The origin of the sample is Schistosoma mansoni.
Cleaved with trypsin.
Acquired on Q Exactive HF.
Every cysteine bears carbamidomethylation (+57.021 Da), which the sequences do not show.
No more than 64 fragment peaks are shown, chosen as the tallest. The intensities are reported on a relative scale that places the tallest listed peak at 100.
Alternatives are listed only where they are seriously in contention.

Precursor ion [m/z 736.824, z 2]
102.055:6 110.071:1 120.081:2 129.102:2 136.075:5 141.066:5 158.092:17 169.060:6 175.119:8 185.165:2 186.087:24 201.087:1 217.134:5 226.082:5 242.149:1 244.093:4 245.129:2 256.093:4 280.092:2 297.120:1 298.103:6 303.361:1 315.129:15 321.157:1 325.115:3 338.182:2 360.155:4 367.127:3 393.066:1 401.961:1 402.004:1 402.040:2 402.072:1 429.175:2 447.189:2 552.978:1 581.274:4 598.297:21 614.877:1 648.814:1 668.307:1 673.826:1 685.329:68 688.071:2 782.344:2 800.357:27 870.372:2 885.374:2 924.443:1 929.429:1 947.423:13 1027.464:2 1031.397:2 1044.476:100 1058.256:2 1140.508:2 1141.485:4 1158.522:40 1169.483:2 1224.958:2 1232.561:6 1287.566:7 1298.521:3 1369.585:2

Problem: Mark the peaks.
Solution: {"102.055": "E immonium", "120.081": "F immonium", "136.075": "Y immonium", "158.092": "a2", "169.060": "b2-17", "175.119": "y1", "186.087": "b2", "201.087": "internal AE", "217.134": "internal PF-28", "226.082": "internal EN-18", "244.093": "internal EN", "245.129": "internal PF", "297.120": "b3-18", "298.103": "b3-17", "315.129": "b3", "321.157": "y2-17", "338.182": "y2", "360.155": "internal PFD", "429.175": "b4", "447.189": "internal PFDS", "581.274": "y4-17", "598.297": "y4", "668.307": "y5-17", "685.329": "y5", "782.344": "y6-18", "800.357": "y6", "947.423": "y7", "1044.476": "y8", "1140.508": "y9-18", "1141.485": "y9-17", "1158.522": "y9", "1287.566": "y10", "1298.521": "b11"}

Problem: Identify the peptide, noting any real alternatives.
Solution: NAENPFDSPYYR
Confidence in the match: 0.99

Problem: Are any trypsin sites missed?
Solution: There are none.

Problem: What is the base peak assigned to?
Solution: For m/z 1044.476, the assignment is y8: the last 8 residues (PFDSPYYR), charge 1+.

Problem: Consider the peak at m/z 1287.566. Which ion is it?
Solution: m/z 1287.566 represents y10, namely the last 10 residues (ENPFDSPYYR), charge 1+.